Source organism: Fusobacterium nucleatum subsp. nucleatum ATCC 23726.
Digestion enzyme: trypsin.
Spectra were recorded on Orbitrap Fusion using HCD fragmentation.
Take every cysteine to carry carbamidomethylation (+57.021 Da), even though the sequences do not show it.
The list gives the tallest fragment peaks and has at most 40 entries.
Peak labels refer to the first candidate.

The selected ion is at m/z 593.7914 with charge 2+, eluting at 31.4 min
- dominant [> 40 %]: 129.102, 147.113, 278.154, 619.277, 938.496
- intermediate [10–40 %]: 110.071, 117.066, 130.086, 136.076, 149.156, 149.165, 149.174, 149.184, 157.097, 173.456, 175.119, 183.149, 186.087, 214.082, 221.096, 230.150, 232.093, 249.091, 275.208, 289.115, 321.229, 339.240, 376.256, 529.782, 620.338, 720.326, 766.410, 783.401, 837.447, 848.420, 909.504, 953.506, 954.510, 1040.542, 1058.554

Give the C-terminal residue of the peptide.
K, that is, lysine.

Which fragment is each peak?
y(1)-H2O 129.102, y(1)-NH3 130.086, y(1) 147.113, a(2) 221.096, b(2) 249.091, y(2) 275.208, y(3) 376.256, y(6) 766.410, y(7) 837.447, y(8) 938.496

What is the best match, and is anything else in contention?
M[Oxidation]TTANEFTKK (confident, 99%)
Probable co-eluting peptide: KPIKTPEDMK/2 at m/z 593.83, with y(2) 278.154, b(3) 339.240, y(5) 619.277, y(6) 720.326, y(7) 848.420, b(8) 909.504, b(9) 1040.542, y(9) 1058.554